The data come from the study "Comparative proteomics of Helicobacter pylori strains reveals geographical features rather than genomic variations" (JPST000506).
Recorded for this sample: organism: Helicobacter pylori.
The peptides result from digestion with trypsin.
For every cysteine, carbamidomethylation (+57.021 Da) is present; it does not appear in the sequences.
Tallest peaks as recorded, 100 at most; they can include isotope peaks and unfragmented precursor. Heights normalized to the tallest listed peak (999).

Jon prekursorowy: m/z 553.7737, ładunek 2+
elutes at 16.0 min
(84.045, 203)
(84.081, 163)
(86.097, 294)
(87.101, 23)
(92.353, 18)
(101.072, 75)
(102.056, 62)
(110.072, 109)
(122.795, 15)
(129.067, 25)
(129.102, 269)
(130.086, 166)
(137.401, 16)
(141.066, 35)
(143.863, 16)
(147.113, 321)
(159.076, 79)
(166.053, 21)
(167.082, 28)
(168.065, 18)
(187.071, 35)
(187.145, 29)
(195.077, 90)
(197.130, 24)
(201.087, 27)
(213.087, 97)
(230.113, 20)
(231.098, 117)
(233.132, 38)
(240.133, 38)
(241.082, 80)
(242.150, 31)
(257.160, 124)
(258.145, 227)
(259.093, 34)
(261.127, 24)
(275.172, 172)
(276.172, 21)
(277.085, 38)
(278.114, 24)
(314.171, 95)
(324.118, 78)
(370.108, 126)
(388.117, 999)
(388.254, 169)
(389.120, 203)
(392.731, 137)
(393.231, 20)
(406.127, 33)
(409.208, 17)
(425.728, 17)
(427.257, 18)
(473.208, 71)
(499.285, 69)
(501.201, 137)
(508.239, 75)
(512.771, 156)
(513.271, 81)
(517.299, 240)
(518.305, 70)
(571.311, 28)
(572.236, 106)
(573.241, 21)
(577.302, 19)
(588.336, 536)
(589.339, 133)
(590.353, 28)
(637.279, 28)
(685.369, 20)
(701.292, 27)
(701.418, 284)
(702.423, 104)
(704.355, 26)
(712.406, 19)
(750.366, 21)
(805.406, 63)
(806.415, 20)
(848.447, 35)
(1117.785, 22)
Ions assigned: 147.113 y1 +K, 275.172 y2 +Q, 388.254 y3 +I, 517.299 y4 +E, 588.336 y5 +A, 701.418 y6 +L, 848.447 y7 +M[+15.9949], 259.093 b2 +EE, 406.127 b3 +M[+15.9949], 129.102 y1-H2O, 130.086 y1-NH3, 257.160 y2-H2O, 258.145 y2-NH3, 499.285 y4-H2O, 571.311 y5-NH3, 241.082 b2-H2O, 388.117 b3-H2O, 501.201 b4-H2O, 572.236 b5-H2O, 102.056 a1, 231.098 a2, 201.087 AE internal, 233.132 M[+15.9949]L-CO internal, 242.150 IQ internal, 261.127 M[+15.9949]L internal, 277.085 EM[+15.9949] internal, 314.171 LAE internal, 427.257 LAEI internal, 84.045 E-H2O immonium, 84.081 K-NH3 immonium, 86.097 L/I immonium, 101.072 Q immonium, 87.101 L/I immonium iso1, 276.172 y2 iso1, 389.120 b3-H2O iso1, 518.305 y4 iso1, 573.241 b5-H2O iso1, 589.339 y5 iso1, 702.423 y6 iso1
Assignment: EEM[+15.9949]LAEIQK 0.99
Modified residues: oxidation on M3
Chemical formula: C46H79N11O18S
Matched intensity: 76%
Bond coverage: 7 of 8
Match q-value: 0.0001
Source protein: Small ribosomal subunit protein uS2 (rpsB, P56009)
Residues the ladder does not order: none